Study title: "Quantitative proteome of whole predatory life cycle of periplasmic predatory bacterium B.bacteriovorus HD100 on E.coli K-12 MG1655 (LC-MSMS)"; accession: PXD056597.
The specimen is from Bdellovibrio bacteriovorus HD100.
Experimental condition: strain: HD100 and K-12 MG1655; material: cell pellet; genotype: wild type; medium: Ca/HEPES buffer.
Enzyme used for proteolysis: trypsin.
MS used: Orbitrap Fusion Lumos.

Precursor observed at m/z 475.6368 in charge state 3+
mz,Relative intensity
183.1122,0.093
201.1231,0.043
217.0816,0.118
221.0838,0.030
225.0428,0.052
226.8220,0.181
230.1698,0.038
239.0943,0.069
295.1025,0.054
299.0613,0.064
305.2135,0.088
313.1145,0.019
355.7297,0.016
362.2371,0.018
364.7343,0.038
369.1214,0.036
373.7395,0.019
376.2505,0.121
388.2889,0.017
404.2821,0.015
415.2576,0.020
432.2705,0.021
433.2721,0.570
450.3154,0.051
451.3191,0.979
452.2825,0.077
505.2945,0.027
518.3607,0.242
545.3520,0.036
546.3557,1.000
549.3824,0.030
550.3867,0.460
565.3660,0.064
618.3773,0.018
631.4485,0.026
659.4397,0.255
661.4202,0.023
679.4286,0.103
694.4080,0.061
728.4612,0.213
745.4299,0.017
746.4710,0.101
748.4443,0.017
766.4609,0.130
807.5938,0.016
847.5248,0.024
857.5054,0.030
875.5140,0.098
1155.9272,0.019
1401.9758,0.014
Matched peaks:
451.3191 y1 +K[TMTpro]
550.3867 y2 +V
679.4286 y3 +E
766.4609 y4 +S
376.2505 b1 +[TMTpro]-A
433.2721 b2 +G
546.3557 b3 +I
659.4397 b4 +L
746.4710 b5 +S
875.5140 b6 +E
661.4202 y3-H2O
748.4443 y4-H2O
415.2576 b2-H2O
728.4612 b5-H2O
857.5054 b6-H2O
518.3607 a3
631.4485 a4
183.1122 int(LS-H2O)
201.1231 int(LS)
217.0816 int(SE)
305.2135 intact tag
Best candidate: [TMTpro]-AGILSEVK[TMTpro] - near certain
Modified residues: a TMTpro tag on the N-terminus and a TMTpro tag on K8
Calculated monoisotopic mass: 1423.8896 Da
Protein's organism: Bdellovibrio bacteriovorus
Observed mass: 1423.889 Da
Order taken from the database: none